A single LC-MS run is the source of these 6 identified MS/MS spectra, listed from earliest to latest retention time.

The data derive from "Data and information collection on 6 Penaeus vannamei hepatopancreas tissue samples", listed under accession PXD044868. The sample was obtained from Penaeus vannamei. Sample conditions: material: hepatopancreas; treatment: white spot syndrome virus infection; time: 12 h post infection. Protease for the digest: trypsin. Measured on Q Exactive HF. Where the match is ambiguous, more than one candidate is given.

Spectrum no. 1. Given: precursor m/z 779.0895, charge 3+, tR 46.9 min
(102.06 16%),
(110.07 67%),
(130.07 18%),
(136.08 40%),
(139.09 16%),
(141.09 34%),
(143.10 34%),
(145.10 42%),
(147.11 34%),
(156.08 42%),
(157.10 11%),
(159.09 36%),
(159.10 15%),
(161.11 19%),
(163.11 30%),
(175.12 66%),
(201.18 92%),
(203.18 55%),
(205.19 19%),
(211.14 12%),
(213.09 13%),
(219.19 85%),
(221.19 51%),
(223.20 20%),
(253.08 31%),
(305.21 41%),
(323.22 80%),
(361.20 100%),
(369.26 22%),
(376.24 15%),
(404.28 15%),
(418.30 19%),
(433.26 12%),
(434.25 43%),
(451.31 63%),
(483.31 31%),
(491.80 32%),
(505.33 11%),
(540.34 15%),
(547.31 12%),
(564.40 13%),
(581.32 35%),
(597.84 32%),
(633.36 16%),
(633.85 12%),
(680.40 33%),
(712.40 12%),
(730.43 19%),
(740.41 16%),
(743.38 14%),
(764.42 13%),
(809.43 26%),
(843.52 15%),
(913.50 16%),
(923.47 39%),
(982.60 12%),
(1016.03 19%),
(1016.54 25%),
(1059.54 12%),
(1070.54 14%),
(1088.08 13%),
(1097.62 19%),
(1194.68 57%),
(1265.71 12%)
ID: (+304.21)-EFVENFAPDFK(+304.21)VER - confident, 99%
PTMs: an iTRAQ 8-plex tag on the N-terminus and an iTRAQ 8-plex tag on K11
Bond coverage: 10 of 13
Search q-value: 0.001
Fragment assignments:
(102.06 16%) imm E,
(110.07 67%) ?,
(130.07 18%) ?,
(136.08 40%) ?,
(139.09 16%) ?,
(141.09 34%) ?,
(143.10 34%) ?,
(145.10 42%) ?,
(147.11 34%) ?,
(156.08 42%) ?,
(157.10 11%) ?,
(159.09 36%) ?,
(159.10 15%) ?,
(161.11 19%) ?,
(163.11 30%) ?,
(175.12 66%) y1,
(201.18 92%) ?,
(203.18 55%) ?,
(205.19 19%) ?,
(211.14 12%) ?,
(213.09 13%) ?,
(219.19 85%) ?,
(221.19 51%) ?,
(223.20 20%) ?,
(253.08 31%) ?,
(305.21 41%) ?,
(323.22 80%) ?,
(361.20 100%) ?,
(369.26 22%) ?,
(376.24 15%) ?,
(404.28 15%) ?,
(418.30 19%) ?,
(433.26 12%) ?,
(434.25 43%) b1,
(451.31 63%) ?,
(483.31 31%) ?,
(491.80 32%) y5^2,
(505.33 11%) ?,
(540.34 15%) ?,
(547.31 12%) ?,
(564.40 13%) ?,
(581.32 35%) b2,
(597.84 32%) y7^2,
(633.36 16%) y8^2,
(633.85 12%) ?,
(680.40 33%) b3,
(712.40 12%) ?,
(730.43 19%) ?,
(740.41 16%) ?,
(743.38 14%) ?,
(764.42 13%) ?,
(809.43 26%) b4,
(843.52 15%) ?,
(913.50 16%) ?,
(923.47 39%) b5,
(982.60 12%) y5,
(1016.03 19%) ?,
(1016.54 25%) ?,
(1059.54 12%) ?,
(1070.54 14%) b6,
(1088.08 13%) ?,
(1097.62 19%) y6,
(1194.68 57%) y7,
(1265.71 12%) y8

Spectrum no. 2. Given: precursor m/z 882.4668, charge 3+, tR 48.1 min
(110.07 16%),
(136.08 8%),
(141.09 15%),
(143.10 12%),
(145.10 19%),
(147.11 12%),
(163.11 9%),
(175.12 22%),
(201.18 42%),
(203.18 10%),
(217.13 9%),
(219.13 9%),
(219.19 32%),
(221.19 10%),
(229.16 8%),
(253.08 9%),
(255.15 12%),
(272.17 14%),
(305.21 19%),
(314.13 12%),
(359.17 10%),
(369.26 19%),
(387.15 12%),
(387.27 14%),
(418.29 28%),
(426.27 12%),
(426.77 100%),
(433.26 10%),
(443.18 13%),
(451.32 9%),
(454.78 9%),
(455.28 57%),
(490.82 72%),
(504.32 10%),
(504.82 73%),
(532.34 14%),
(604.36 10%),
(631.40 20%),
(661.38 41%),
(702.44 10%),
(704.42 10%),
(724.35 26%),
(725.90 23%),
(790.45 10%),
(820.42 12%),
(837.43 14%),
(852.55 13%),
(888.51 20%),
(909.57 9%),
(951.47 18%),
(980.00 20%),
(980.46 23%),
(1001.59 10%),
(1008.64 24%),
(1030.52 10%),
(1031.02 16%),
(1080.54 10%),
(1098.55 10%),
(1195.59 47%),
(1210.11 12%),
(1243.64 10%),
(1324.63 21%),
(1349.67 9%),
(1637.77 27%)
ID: (+304.21)-K(+304.21)DGVPTDEPFNLSMSFPR - confident, 99%
PTMs: an iTRAQ 8-plex tag on the N-terminus and an iTRAQ 8-plex tag on K1
Bond coverage: 12 of 17
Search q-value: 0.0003
Fragment assignments:
(110.07 16%) ?,
(136.08 8%) ?,
(141.09 15%) ?,
(143.10 12%) ?,
(145.10 19%) ?,
(147.11 12%) ?,
(163.11 9%) ?,
(175.12 22%) y1,
(201.18 42%) ?,
(203.18 10%) ?,
(217.13 9%) ?,
(219.13 9%) ?,
(219.19 32%) ?,
(221.19 10%) ?,
(229.16 8%) ?,
(253.08 9%) ?,
(255.15 12%) y2-NH3,
(272.17 14%) y2,
(305.21 19%) ?,
(314.13 12%) internal PTD,
(359.17 10%) internal PFN,
(369.26 19%) b1^2,
(387.15 12%) ?,
(387.27 14%) ?,
(418.29 28%) ?,
(426.27 12%) ?,
(426.77 100%) b2^2,
(433.26 10%) ?,
(443.18 13%) internal PTDE,
(451.32 9%) ?,
(454.78 9%) ?,
(455.28 57%) b3^2,
(490.82 72%) ?,
(504.32 10%) ?,
(504.82 73%) b4^2,
(532.34 14%) ?,
(604.36 10%) ?,
(631.40 20%) ?,
(661.38 41%) b7^2,
(702.44 10%) ?,
(704.42 10%) ?,
(724.35 26%) y6,
(725.90 23%) b8^2,
(790.45 10%) ?,
(820.42 12%) ?,
(837.43 14%) y7,
(852.55 13%) b2,
(888.51 20%) ?,
(909.57 9%) b3,
(951.47 18%) y8,
(980.00 20%) ?,
(980.46 23%) ?,
(1001.59 10%) ?,
(1008.64 24%) b4,
(1030.52 10%) ?,
(1031.02 16%) ?,
(1080.54 10%) y9-H2O,
(1098.55 10%) y9,
(1195.59 47%) y10,
(1210.11 12%) ?,
(1243.64 10%) ?,
(1324.63 21%) y11,
(1349.67 9%) ?,
(1637.77 27%) y14

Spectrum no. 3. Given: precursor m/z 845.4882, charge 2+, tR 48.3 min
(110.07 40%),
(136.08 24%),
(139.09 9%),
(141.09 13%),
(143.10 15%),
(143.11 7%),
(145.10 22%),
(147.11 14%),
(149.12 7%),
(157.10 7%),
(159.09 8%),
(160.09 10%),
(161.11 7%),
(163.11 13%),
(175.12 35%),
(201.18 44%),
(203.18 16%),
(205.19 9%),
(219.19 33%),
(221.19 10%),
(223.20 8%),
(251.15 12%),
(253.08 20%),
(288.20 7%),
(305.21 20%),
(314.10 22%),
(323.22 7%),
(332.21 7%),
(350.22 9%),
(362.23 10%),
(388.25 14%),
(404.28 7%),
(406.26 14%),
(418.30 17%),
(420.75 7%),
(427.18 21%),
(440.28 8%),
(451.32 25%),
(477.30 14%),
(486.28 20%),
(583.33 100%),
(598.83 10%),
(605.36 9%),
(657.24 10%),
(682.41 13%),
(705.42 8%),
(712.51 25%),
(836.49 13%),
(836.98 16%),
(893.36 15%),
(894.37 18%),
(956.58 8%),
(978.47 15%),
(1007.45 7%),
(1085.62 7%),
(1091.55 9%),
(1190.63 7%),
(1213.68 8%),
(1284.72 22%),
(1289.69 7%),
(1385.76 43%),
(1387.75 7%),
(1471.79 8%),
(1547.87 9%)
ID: (+304.21)-TAQEEDLVVILR - confident, 99%
PTMs: an iTRAQ 8-plex tag on the N-terminus
Bond coverage: 10 of 11
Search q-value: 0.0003
Fragment assignments:
(110.07 40%) ?,
(136.08 24%) ?,
(139.09 9%) ?,
(141.09 13%) ?,
(143.10 15%) ?,
(143.11 7%) ?,
(145.10 22%) ?,
(147.11 14%) ?,
(149.12 7%) ?,
(157.10 7%) ?,
(159.09 8%) ?,
(160.09 10%) ?,
(161.11 7%) ?,
(163.11 13%) ?,
(175.12 35%) y1,
(201.18 44%) ?,
(203.18 16%) ?,
(205.19 9%) ?,
(219.19 33%) ?,
(221.19 10%) ?,
(223.20 8%) ?,
(251.15 12%) ?,
(253.08 20%) ?,
(288.20 7%) y2,
(305.21 20%) ?,
(314.10 22%) ?,
(323.22 7%) ?,
(332.21 7%) ?,
(350.22 9%) ?,
(362.23 10%) ?,
(388.25 14%) ?,
(404.28 7%) ?,
(406.26 14%) b1,
(418.30 17%) ?,
(420.75 7%) ?,
(427.18 21%) ?,
(440.28 8%) ?,
(451.32 25%) ?,
(477.30 14%) b2,
(486.28 20%) ?,
(583.33 100%) ?,
(598.83 10%) y10-NH3^2,
(605.36 9%) b3,
(657.24 10%) ?,
(682.41 13%) ?,
(705.42 8%) ?,
(712.51 25%) y6,
(836.49 13%) prec-H2O^2,
(836.98 16%) prec-NH3^2,
(893.36 15%) ?,
(894.37 18%) ?,
(956.58 8%) y8,
(978.47 15%) b6,
(1007.45 7%) ?,
(1085.62 7%) y9,
(1091.55 9%) b7,
(1190.63 7%) b8,
(1213.68 8%) y10,
(1284.72 22%) y11,
(1289.69 7%) b9,
(1385.76 43%) b10-NH3,
(1387.75 7%) ?,
(1471.79 8%) ?,
(1547.87 9%) ?

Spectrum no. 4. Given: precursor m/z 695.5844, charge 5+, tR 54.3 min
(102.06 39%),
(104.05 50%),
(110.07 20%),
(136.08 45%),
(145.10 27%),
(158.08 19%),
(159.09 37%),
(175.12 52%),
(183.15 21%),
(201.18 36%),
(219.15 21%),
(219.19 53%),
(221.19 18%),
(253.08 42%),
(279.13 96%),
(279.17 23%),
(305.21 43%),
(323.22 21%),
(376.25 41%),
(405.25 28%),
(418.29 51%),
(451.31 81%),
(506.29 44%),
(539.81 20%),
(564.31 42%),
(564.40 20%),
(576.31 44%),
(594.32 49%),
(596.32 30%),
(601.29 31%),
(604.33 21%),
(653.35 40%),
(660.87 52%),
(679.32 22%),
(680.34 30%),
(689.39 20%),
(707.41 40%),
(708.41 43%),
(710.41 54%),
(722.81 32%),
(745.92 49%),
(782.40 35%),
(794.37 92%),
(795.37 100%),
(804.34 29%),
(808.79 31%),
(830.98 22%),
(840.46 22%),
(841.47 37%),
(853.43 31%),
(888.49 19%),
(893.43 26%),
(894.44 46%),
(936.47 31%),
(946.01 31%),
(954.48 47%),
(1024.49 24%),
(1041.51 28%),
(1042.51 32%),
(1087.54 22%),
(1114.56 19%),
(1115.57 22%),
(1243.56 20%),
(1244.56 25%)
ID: (+304.21)-SNFEATPPPILIDNGLAVLENDK(+304.21)IER - fairly confident, 90%
PTMs: an iTRAQ 8-plex tag on the N-terminus and an iTRAQ 8-plex tag on K23
Bond coverage: 12 of 25
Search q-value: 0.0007
Fragment assignments:
(102.06 39%) imm E,
(104.05 50%) ?,
(110.07 20%) ?,
(136.08 45%) ?,
(145.10 27%) ?,
(158.08 19%) ?,
(159.09 37%) ?,
(175.12 52%) y1,
(183.15 21%) ?,
(201.18 36%) ?,
(219.15 21%) ?,
(219.19 53%) ?,
(221.19 18%) ?,
(253.08 42%) ?,
(279.13 96%) ?,
(279.17 23%) ?,
(305.21 43%) ?,
(323.22 21%) ?,
(376.25 41%) ?,
(405.25 28%) internal PPPI,
(418.29 51%) ?,
(451.31 81%) ?,
(506.29 44%) b2,
(539.81 20%) y6^2,
(564.31 42%) ?,
(564.40 20%) ?,
(576.31 44%) ?,
(594.32 49%) ?,
(596.32 30%) ?,
(601.29 31%) ?,
(604.33 21%) y7^2,
(653.35 40%) b3,
(660.87 52%) y8^2,
(679.32 22%) ?,
(680.34 30%) ?,
(689.39 20%) ?,
(707.41 40%) ?,
(708.41 43%) ?,
(710.41 54%) y9^2,
(722.81 32%) ?,
(745.92 49%) y10^2,
(782.40 35%) b4,
(794.37 92%) ?,
(795.37 100%) ?,
(804.34 29%) ?,
(808.79 31%) ?,
(830.98 22%) y12^2,
(840.46 22%) ?,
(841.47 37%) ?,
(853.43 31%) b5,
(888.49 19%) ?,
(893.43 26%) ?,
(894.44 46%) ?,
(936.47 31%) b6-H2O,
(946.01 31%) ?,
(954.48 47%) b6,
(1024.49 24%) ?,
(1041.51 28%) ?,
(1042.51 32%) ?,
(1087.54 22%) ?,
(1114.56 19%) ?,
(1115.57 22%) ?,
(1243.56 20%) ?,
(1244.56 25%) ?

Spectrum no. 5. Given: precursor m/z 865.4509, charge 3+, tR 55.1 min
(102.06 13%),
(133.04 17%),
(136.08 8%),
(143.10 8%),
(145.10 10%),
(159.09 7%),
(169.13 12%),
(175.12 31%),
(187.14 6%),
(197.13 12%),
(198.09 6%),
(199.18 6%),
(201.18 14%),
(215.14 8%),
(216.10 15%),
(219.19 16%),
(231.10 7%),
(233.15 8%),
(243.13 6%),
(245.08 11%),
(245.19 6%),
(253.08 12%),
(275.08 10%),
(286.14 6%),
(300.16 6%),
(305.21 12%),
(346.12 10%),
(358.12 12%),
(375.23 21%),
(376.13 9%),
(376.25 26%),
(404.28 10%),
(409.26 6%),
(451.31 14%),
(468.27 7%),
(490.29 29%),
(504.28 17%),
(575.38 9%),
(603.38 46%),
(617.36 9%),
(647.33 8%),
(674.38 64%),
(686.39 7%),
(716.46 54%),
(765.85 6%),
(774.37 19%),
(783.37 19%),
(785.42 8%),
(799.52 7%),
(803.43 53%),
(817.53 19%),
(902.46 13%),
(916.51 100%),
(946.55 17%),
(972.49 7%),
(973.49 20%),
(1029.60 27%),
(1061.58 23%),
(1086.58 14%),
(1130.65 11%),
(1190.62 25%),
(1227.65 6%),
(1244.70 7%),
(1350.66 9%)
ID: (+304.21)-ANLLTEDEC(+57.02)NTIIEGLETVR - confident, 99%
PTMs: an iTRAQ 8-plex tag on the N-terminus and carbamidomethylation on C9
Bond coverage: 17 of 19
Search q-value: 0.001
Fragment assignments:
(102.06 13%) imm E,
(133.04 17%) imm C(cam),
(136.08 8%) ?,
(143.10 8%) ?,
(145.10 10%) ?,
(159.09 7%) ?,
(169.13 12%) ?,
(175.12 31%) y1,
(187.14 6%) internal LT-CO,
(197.13 12%) internal LT-H2O,
(198.09 6%) internal NT-H2O,
(199.18 6%) ?,
(201.18 14%) ?,
(215.14 8%) internal LT,
(216.10 15%) internal NT,
(219.19 16%) ?,
(231.10 7%) internal TE,
(233.15 8%) ?,
(243.13 6%) internal IE,
(245.08 11%) internal ED,
(245.19 6%) ?,
(253.08 12%) ?,
(275.08 10%) internal C(+57.02)N,
(286.14 6%) ?,
(300.16 6%) internal IEG,
(305.21 12%) ?,
(346.12 10%) internal TED,
(358.12 12%) internal C(+57.02)NT-H2O,
(375.23 21%) y3,
(376.13 9%) internal C(+57.02)NT,
(376.25 26%) b1,
(404.28 10%) ?,
(409.26 6%) ?,
(451.31 14%) ?,
(468.27 7%) ?,
(490.29 29%) b2,
(504.28 17%) y4,
(575.38 9%) a3,
(603.38 46%) b3,
(617.36 9%) y5,
(647.33 8%) ?,
(674.38 64%) y6,
(686.39 7%) ?,
(716.46 54%) b4,
(765.85 6%) ?,
(774.37 19%) ?,
(783.37 19%) ?,
(785.42 8%) y7-H2O,
(799.52 7%) ?,
(803.43 53%) y7,
(817.53 19%) ?,
(902.46 13%) ?,
(916.51 100%) y8,
(946.55 17%) b6,
(972.49 7%) ?,
(973.49 20%) ?,
(1029.60 27%) y9,
(1061.58 23%) b7,
(1086.58 14%) ?,
(1130.65 11%) y10,
(1190.62 25%) b8,
(1227.65 6%) y11-NH3,
(1244.70 7%) y11,
(1350.66 9%) b9

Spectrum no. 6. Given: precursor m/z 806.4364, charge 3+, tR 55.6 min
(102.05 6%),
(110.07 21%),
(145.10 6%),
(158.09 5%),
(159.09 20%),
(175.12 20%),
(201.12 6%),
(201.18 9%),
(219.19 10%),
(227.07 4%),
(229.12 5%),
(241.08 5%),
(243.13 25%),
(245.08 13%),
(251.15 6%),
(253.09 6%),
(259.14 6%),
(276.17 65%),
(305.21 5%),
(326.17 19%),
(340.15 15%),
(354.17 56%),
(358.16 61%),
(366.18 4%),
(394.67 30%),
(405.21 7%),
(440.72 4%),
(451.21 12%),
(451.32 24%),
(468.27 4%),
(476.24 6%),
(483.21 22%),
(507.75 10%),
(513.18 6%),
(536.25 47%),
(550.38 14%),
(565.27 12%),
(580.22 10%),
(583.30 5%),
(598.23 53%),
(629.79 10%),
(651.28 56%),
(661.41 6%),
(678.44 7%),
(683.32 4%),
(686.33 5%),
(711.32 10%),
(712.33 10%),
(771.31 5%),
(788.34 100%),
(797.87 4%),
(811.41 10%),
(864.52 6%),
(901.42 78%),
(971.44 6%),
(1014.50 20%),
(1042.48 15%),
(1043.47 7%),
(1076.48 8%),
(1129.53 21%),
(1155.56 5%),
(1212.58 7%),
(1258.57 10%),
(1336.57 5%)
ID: (+304.21)-YDEVC(+57.02)ALGLDLWQVK(+304.21) - fairly confident, 90%
PTMs: an iTRAQ 8-plex tag on the N-terminus, carbamidomethylation on C5 and an iTRAQ 8-plex tag on K15
Bond coverage: 12 of 14
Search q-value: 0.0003
Fragment assignments:
(102.05 6%) imm E,
(110.07 21%) ?,
(145.10 6%) ?,
(158.09 5%) ?,
(159.09 20%) imm W,
(175.12 20%) ?,
(201.12 6%) ?,
(201.18 9%) ?,
(219.19 10%) ?,
(227.07 4%) ?,
(229.12 5%) ?,
(241.08 5%) ?,
(243.13 25%) ?,
(245.08 13%) ?,
(251.15 6%) ?,
(253.09 6%) ?,
(259.14 6%) ?,
(276.17 65%) ?,
(305.21 5%) whole tag,
(326.17 19%) ?,
(340.15 15%) ?,
(354.17 56%) ?,
(358.16 61%) ?,
(366.18 4%) ?,
(394.67 30%) ?,
(405.21 7%) ?,
(440.72 4%) ?,
(451.21 12%) ?,
(451.32 24%) y1,
(468.27 4%) b1,
(476.24 6%) ?,
(483.21 22%) ?,
(507.75 10%) ?,
(513.18 6%) ?,
(536.25 47%) ?,
(550.38 14%) y2,
(565.27 12%) ?,
(580.22 10%) ?,
(583.30 5%) b2,
(598.23 53%) ?,
(629.79 10%) ?,
(651.28 56%) ?,
(661.41 6%) y3-NH3,
(678.44 7%) y3,
(683.32 4%) ?,
(686.33 5%) ?,
(711.32 10%) ?,
(712.33 10%) b3,
(771.31 5%) ?,
(788.34 100%) ?,
(797.87 4%) ?,
(811.41 10%) b4,
(864.52 6%) y4,
(901.42 78%) ?,
(971.44 6%) b5,
(1014.50 20%) ?,
(1042.48 15%) b6,
(1043.47 7%) ?,
(1076.48 8%) ?,
(1129.53 21%) ?,
(1155.56 5%) b7,
(1212.58 7%) b8,
(1258.57 10%) ?,
(1336.57 5%) ?